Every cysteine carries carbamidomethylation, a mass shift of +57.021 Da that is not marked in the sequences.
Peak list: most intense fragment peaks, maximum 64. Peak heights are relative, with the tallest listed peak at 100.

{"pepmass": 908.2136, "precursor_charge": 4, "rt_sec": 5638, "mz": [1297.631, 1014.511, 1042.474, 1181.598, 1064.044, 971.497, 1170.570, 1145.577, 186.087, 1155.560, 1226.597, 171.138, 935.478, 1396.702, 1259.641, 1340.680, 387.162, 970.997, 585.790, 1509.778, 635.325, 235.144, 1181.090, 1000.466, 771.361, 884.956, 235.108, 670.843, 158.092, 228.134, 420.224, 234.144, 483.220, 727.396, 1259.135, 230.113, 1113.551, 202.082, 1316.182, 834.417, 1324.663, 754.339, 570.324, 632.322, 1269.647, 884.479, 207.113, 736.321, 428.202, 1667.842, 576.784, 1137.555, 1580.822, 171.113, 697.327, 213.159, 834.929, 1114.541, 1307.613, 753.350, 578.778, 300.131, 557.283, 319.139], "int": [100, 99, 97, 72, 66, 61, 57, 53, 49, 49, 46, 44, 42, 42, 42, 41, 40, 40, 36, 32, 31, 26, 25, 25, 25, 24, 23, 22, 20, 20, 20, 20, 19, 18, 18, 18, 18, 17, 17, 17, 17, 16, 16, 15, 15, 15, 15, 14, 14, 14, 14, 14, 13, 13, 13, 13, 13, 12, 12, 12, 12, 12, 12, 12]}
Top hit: NANSPTSVTQLGVAYVSATTSALVAAIGCKNYWSK
Chance of being right: 99%
Mods: only the fixed ones
Mass error: +1.6 ppm
Share of listed intensity explained: 74%
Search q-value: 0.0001
Organism: Drosophila melanogaster
Assignments:
  158.092 a2
  171.113 internal LG
  186.087 b2
  202.082 internal NS
  207.113 internal AY-CO
  213.159 internal LV
  228.134 internal GVA
  230.113 internal TQ
  234.144 y2
  235.108 internal AY
  300.131 b3
  387.162 b4
  420.224 y3
  697.327 y5
  753.350 b8-H2O
  754.339 b8-NH3
  771.361 b8
  884.956 y16++
  935.478 y17++
  970.997 y18++
  971.497 y18++ 13C
  1000.466 b10
  1014.511 y19++
  1042.474 y8
  1064.044 y20++
  1113.551 b11
  1137.555 y9-H2O
  1145.577 y21++
  1155.560 y9
  1170.570 b12
  1181.090 y22++
  1226.597 y10
  1259.135 y24++
  1259.641 y24++ 13C
  1269.647 b13
  1297.631 y11
  1340.680 b14
  1396.702 y12
  1509.778 y13
  1580.822 y14
  1667.842 y15

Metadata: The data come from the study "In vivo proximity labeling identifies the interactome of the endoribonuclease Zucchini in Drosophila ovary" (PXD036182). The material is from Drosophila melanogaster. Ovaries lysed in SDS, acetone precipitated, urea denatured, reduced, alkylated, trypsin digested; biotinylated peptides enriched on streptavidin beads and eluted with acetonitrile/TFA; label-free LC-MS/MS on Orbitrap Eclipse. The sample: material: ovary; genotype: transgenic Zucchini-TurboID; treatment: bait: Zucchini-TurboID; extract: streptavidin-enriched biotinylated peptides. Peptides were generated by digestion with trypsin. MS instrument: Orbitrap Eclipse | fragmentation: HCD.